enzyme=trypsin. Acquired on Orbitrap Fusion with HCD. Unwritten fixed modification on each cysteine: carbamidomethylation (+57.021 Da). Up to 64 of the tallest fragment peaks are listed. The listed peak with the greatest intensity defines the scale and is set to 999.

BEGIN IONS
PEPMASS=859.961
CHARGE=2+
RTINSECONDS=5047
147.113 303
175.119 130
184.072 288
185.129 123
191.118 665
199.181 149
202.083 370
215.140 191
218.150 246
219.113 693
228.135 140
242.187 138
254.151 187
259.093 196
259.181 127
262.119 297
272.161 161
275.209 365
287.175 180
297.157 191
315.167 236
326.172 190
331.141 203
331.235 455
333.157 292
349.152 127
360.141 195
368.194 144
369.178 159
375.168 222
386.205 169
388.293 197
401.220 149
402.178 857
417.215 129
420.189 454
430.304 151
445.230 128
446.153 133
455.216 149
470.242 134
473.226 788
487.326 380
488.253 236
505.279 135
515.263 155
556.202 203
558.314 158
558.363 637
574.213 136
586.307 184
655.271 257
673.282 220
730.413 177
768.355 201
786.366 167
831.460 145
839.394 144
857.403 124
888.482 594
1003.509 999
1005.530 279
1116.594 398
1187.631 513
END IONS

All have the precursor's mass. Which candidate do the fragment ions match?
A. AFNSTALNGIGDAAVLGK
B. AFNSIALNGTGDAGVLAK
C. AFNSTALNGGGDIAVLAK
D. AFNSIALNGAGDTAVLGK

Option B. The matched b and y ions number 7 for A, 13 for B, 7 for C and 8 for D.

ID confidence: 0.99
Identified fragments:
147.113 y1+
191.118 a2+
218.150 y2+
219.113 b2+
228.135 internal AGV
254.151 internal SIA-H2O
272.161 internal SIA
297.157 internal NSI-H2O
315.167 internal NSI
331.141 internal FNS-H2O
331.235 y3+
333.157 b3+
349.152 internal FNS
386.205 internal NSIA
402.178 b4-H2O+
420.189 b4+
430.304 y4+
487.326 y5+
515.263 b5-H2O+
558.314 y12++
558.363 y6+
730.413 y8+
831.460 y9+
888.482 y10+